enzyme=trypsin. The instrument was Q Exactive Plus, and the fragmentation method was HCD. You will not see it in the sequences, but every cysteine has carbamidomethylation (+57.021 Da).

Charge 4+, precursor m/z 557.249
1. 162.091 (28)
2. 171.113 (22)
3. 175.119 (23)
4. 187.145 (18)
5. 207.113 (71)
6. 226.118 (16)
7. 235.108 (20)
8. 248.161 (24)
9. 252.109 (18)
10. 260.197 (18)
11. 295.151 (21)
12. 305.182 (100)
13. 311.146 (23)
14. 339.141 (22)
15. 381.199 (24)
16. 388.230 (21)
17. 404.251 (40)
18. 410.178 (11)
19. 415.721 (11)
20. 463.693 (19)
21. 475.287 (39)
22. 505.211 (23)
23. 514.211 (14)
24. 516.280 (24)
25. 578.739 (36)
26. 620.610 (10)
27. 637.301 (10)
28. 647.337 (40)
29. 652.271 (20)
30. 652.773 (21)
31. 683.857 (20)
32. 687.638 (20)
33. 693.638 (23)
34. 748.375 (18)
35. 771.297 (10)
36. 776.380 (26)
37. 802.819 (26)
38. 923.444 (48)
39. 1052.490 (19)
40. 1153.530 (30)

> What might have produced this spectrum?
1) FSGGHADYTHTEFEGDAVGTK	confident

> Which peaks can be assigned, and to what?
171.113 = AV internal, 207.113 = a2+, 235.108 = b2+, 248.161 = y2+, 252.109 = GGH internal, 305.182 = y3+, 339.141 = SGGH internal, 404.251 = y4+, 475.287 = y5+, 578.739 = b11-H2O++, 647.337 = y7+, 652.271 = b12++, 652.773 = b12++ 13C, 693.638 = y20+++, 776.380 = y8+, 923.444 = y9+, 1052.490 = y10+, 1153.530 = y11+

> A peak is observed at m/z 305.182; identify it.
That peak, m/z 305.182, is y3+: the last 3 residues (GTK), charge 1+.

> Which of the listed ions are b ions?
b2 and b12.

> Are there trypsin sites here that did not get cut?
No missed cleavages.